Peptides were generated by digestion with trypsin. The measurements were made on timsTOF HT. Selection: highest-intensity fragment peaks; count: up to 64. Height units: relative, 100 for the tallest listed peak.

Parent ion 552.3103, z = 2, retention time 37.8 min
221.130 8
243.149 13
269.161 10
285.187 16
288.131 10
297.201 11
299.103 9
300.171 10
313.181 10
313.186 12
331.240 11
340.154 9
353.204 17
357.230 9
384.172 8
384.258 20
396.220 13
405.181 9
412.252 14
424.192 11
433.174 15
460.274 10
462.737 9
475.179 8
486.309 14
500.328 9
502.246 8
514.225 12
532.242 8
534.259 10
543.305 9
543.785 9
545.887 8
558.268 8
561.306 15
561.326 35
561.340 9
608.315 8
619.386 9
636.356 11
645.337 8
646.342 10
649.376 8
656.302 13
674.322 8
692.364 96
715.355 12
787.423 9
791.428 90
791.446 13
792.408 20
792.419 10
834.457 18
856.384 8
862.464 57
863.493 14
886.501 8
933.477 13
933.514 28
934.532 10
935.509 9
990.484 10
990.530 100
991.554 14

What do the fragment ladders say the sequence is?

Since the precursor at m/z 552.3103 has charge 2+, its neutral mass is 1102.606 Da.

y ladder, starting at 19.018 for water plus a proton, read from the C-terminus:
y(n) 331.240: +312.222 = possibly R + R
y(n) 460.274: +129.034 = E
y(n) 561.326: +101.052 = T
y(n) 692.364: +131.038 = M
y(n) 791.428: +99.064 = V
y(n) 862.464: +71.036 = A
y(n) 933.514: +71.050 = A
y(n) 990.530: +57.016 = G
From the final y ion to the full peptide (MH+): 113.08 = L/I

b series, N-terminal residue first, counted from a proton (1.007):
b(n) 313.186: +312.179 = a stretch that the mass alone does not identify
b(n) 412.252: +99.066 = V
b(n) 543.305: +131.053 = M

Together the steps give LGAAVMTE[312.222], with each open stretch written as its mass. L is written for L/I.

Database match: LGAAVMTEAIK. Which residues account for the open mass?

AIK accounts for the 312.222 gap (calc. 312.216).
Peptide mass: 1102.606 Da (calculated).

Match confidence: 0.99
Interpreted peaks:
mz,ion
313.186,b_4
331.240,y_3
384.258,a_5
396.220,y_7 2+
412.252,b_5
433.174,internal-MTEA
460.274,y_4
543.305,b_6
561.326,y_5
692.364,y_6
791.428,y_7
862.464,y_8
933.514,y_9
990.530,y_10